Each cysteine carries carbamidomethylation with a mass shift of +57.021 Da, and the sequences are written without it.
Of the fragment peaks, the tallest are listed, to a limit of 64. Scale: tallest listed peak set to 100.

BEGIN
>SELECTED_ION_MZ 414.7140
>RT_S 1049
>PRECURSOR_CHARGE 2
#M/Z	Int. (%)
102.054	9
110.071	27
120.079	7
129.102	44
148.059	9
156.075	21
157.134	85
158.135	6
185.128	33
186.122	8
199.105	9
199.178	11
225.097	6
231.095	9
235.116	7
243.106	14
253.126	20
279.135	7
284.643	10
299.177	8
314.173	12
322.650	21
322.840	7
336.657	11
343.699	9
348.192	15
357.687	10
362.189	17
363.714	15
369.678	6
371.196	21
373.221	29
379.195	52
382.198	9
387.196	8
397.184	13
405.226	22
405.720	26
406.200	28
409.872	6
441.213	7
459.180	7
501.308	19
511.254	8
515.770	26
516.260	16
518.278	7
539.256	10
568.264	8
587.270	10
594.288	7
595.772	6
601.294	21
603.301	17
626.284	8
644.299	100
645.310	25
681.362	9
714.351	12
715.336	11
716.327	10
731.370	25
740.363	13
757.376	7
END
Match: ALGKESHS
ID confidence: very strong, 99%
Formula: C34H57N11O13
Matched intensity: 40%
What each peak is: imm E (102.054), imm H (110.071), a_2 (157.134), a_2 isotope (158.135), b_2 (185.128), y_2-H2O (225.097), y_2 (243.106), y_6++ (322.650), b_7++ (362.189), y_7++ (379.195), p-NH3++ (406.200), y_4 (459.180), y_5 (587.270), y_6-H2O (626.284), y_6 (644.299), y_7 (757.376)

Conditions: Sample conditions: run type: standard. Fragmentation = HCD. The peptides are synthetic standards.